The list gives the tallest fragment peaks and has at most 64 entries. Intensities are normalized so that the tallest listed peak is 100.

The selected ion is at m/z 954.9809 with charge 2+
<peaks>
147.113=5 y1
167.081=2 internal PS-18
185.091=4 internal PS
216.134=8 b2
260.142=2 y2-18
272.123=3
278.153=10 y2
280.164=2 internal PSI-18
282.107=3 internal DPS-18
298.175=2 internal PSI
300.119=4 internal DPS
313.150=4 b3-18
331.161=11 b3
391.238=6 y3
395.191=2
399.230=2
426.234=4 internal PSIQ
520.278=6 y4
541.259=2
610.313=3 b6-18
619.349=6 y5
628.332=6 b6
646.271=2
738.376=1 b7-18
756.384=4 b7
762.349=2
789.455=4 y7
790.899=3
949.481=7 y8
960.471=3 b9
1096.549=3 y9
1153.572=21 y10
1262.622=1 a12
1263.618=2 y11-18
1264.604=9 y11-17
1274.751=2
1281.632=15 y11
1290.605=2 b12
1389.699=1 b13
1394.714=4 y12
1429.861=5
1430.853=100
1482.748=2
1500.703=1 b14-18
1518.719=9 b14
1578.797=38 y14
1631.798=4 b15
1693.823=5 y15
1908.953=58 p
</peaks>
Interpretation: SKDPSIQGFC[Carbamidomethyl]GIVEIMK 99%
Chemical formula: C83H137N21O26S2
Calculated mass: 1907.9485 Da
Mass error: -0.7 ppm
Cleavages seen: 13 of 16
Taxon: Nematostella vectensis
Specificity: one end was not made by the enzyme
Order not fixed by the main ion series: S1-K2, P4-S5, G11-I12

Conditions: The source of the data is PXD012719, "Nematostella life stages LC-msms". The sample derives from Nematostella vectensis. Proteins were proteolysed with trypsin. Run on Q Exactive. The peak lists were processed by MaxQuant, which moves fragments of known charge to their 1+ m/z.